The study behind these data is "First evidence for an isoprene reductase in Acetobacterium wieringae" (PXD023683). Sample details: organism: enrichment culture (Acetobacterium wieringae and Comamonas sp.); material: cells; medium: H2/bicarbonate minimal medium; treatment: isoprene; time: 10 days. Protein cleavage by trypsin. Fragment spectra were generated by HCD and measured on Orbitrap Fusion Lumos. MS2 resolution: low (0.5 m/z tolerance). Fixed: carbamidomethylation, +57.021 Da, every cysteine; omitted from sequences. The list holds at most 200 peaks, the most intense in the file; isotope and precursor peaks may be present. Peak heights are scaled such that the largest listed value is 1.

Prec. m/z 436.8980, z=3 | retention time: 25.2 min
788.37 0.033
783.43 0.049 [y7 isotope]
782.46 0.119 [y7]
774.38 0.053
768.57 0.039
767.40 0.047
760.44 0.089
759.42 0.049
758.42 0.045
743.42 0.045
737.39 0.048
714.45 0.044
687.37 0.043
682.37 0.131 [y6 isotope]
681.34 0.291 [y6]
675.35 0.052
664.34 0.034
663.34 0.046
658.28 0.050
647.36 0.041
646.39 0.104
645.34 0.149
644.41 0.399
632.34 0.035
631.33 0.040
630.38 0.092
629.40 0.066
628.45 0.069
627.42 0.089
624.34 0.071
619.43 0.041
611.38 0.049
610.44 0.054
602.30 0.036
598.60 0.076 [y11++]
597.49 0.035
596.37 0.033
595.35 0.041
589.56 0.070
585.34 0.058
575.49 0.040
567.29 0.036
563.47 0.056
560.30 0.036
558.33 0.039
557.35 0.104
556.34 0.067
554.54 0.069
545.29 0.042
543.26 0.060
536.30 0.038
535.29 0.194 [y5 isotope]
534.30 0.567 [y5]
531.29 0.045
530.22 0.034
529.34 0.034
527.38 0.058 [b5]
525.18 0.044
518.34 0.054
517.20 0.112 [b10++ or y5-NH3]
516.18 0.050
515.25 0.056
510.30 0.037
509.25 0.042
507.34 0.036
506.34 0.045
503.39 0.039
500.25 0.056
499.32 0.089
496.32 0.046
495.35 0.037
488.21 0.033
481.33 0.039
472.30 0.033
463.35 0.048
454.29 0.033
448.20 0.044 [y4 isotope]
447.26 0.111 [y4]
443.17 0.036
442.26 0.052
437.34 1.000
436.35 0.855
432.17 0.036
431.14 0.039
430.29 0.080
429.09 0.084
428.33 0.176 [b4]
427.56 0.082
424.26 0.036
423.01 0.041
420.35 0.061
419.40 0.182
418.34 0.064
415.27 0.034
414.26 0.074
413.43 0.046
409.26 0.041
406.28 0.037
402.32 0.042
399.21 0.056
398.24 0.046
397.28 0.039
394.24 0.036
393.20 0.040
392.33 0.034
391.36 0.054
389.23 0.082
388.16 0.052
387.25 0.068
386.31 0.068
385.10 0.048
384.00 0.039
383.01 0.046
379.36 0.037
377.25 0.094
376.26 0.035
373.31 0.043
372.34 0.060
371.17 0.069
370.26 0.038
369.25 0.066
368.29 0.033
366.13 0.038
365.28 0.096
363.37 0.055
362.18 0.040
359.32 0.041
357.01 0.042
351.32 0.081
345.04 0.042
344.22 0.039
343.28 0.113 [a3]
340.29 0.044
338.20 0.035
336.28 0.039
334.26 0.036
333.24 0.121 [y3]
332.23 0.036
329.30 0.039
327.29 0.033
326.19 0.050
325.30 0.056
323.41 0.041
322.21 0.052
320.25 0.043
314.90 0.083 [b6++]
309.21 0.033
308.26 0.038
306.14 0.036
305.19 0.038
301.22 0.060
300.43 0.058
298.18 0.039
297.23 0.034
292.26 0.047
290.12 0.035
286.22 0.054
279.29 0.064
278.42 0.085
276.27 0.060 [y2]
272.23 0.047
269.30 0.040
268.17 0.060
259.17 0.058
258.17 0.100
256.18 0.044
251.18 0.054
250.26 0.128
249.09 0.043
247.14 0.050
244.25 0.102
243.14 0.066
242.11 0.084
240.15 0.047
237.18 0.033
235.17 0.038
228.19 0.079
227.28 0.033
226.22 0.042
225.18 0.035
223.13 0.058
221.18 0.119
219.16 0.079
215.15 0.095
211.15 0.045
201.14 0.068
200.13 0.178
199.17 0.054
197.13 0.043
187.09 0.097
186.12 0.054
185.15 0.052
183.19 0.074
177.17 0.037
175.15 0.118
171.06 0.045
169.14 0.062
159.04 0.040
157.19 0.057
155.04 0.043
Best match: LKEGVTFSNGEK
Chance of being right: 99%
Alternative assignments: nothing close
Elemental formula: C57H93N15O20 | Theoretical neutral mass: 1307.6721 Da | Bonds covered: 8 of 11 | Order taken from the database: K2-G4, E11-K12